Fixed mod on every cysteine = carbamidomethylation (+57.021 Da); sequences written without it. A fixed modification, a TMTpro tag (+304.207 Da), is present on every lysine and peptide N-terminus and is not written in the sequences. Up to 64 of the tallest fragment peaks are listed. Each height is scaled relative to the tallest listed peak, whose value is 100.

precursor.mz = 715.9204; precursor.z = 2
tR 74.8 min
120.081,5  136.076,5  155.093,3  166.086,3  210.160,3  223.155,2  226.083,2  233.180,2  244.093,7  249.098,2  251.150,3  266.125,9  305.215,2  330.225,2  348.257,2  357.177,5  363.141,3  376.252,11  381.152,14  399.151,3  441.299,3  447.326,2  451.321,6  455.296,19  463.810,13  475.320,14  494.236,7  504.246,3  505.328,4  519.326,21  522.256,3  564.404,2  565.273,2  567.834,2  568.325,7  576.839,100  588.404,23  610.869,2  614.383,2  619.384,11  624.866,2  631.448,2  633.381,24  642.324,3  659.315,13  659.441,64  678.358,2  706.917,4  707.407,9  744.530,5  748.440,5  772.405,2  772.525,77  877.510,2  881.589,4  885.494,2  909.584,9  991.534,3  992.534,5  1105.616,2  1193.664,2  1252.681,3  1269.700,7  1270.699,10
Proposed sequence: AVLALHQDLF, probability 0.99
Molecular formula: C61[13C]7H108N14[15N]2O17 | Calculated mass: 1429.8254 Da | Intensity explained: 80% | Bond coverage: 9 of 9 | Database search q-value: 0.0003 | Species: Mus musculus | Neutral mass: 1429.826 Da | Stretches of unproven order: none
Fragment matches:
| m/z | ion |
|---|---|
| 120.08 | immonium F |
| 166.09 | y1 |
| 223.16 | int(LH-CO) |
| 244.09 | int(QD) |
| 251.15 | int(LH) |
| 266.13 | int(HQ) |
| 305.22 | tag ion |
| 348.26 | a1 |
| 357.18 | int(QDL) |
| 376.25 | b1 |
| 381.15 | int(HQD) |
| 447.33 | a2 |
| 455.30 | b6++ |
| 475.32 | b2 |
| 494.24 | int(LHQD) |
| 504.25 | y4-H2O |
| 519.33 | b7++ |
| 522.26 | y4 |
| 567.83 | b8-H2O++ |
| 568.33 | b8-NH3++ |
| 576.84 | b8++ |
| 588.40 | b3 |
| 624.87 | b9-NH3++ |
| 631.45 | a4 |
| 633.38 | b9++ |
| 659.32 | y5 |
| 659.44 | b4 |
| 706.92 | prec-H2O++ |
| 707.41 | prec-NH3++ |
| 744.53 | a5 |
| 772.41 | y6 |
| 772.53 | b5 |
| 881.59 | a6 |
| 909.58 | b6 |

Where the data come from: The sample was taken from Mus musculus. Experimental condition: extract: streptavidin-enriched biotinylated proteins; fraction: fraction 7. The protease here was trypsin. Tandem mass spectra were obtained by HCD.